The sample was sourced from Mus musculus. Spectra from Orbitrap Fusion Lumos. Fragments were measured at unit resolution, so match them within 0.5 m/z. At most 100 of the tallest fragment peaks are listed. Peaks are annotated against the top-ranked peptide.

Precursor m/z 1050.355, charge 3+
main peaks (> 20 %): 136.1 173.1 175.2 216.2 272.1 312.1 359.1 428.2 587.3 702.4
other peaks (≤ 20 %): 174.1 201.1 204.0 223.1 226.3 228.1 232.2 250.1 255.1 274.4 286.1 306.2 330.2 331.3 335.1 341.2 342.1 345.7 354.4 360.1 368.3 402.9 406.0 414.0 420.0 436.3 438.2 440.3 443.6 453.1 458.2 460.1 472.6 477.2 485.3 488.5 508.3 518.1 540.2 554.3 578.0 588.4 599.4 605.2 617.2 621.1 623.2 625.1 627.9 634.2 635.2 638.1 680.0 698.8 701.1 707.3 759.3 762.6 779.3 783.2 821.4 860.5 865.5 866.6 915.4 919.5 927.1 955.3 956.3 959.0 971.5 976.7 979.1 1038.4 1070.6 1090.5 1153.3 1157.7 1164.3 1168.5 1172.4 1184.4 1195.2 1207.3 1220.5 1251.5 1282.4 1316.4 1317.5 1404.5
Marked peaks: no ion series assigned
Suggested sequence: none found